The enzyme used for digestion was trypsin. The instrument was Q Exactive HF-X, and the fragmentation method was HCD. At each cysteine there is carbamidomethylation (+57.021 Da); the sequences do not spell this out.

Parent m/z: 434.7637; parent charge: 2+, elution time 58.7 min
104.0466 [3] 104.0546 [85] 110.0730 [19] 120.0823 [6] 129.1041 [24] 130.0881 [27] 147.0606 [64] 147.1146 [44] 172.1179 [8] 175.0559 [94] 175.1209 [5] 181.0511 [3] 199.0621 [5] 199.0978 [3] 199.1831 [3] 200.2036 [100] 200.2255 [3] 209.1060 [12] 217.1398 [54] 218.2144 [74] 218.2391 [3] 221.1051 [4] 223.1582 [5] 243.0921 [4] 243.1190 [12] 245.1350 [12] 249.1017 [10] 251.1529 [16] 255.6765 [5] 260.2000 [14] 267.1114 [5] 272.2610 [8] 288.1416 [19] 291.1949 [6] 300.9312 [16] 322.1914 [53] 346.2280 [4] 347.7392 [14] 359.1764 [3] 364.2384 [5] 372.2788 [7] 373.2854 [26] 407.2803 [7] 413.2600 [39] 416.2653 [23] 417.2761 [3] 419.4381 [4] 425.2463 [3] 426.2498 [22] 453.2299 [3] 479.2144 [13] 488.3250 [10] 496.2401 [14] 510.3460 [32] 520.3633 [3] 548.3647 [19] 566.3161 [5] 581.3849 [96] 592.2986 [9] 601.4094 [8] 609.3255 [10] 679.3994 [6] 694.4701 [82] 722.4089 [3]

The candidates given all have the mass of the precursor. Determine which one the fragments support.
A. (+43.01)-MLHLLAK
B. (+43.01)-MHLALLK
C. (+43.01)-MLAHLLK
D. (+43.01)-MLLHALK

C, namely (+43.01)-MLAHLLK.

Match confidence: 90%
Peak labels: y5 581.3849 | b1 175.0559 | immonium M 104.0546 | y6 694.4701 | a1 147.0606 | internal LAH 322.1914 | y1 147.1146 | y4 510.3460 | y1-NH3 130.0881 | y3 373.2854 | y1-H2O 129.1041 | parent-NH3++ 426.2498 | b2 288.1416 | immonium H 110.0730 | internal HL 251.1529 | b4 496.2401 | y2 260.2000 | y6++ 347.7392 | internal AH 209.1060 | b5 609.3255 | y5++ 291.1949 | y4++ 255.6765 | internal HLL 364.2384 | internal HL-CO 223.1582 | b3 359.1764 | b6 722.4089